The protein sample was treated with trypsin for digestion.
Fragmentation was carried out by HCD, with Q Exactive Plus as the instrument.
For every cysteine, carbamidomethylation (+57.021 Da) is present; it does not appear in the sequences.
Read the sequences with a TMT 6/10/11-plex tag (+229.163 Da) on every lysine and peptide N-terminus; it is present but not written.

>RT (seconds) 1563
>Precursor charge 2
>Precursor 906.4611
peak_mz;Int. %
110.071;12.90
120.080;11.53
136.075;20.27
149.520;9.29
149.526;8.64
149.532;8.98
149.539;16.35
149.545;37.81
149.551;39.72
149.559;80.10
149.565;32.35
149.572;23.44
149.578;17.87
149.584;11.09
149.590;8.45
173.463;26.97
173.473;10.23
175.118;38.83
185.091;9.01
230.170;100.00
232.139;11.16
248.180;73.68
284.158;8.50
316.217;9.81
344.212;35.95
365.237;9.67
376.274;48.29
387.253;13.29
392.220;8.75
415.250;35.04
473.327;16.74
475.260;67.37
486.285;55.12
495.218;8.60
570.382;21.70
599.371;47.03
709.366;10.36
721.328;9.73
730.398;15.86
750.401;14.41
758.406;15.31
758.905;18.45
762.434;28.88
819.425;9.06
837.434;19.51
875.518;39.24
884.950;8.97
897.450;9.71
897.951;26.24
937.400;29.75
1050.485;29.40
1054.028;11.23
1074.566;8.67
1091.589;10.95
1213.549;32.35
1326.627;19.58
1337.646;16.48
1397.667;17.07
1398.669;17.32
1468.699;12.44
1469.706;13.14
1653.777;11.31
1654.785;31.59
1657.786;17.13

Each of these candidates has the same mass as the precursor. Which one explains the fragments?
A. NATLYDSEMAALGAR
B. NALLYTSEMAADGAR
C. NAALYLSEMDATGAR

C fits best.

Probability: 0.99
Ions assigned: [(175.118, "y(1)"), (475.260, "y(5)"), (721.328, "y(7)"), (937.400, "y(9)"), (1050.485, "y(10)"), (1213.549, "y(11)"), (1326.627, "y(12)"), (1397.667, "y(13)"), (1468.699, "y(14)"), (344.212, "b(1)"), (415.250, "b(2)"), (486.285, "b(3)"), (599.371, "b(4)"), (762.434, "b(5)"), (875.518, "b(6)"), (1091.589, "b(8)"), (1337.646, "b(10)"), (1074.566, "b(8)-17"), (316.217, "a(1)"), (387.253, "a(2)"), (897.450, "prec-18^2"), (897.951, "prec-17^2"), (136.075, "imm(Y)"), (230.170, "tag ion"), (1398.669, "y(13) 13C"), (1469.706, "y(14) 13C")]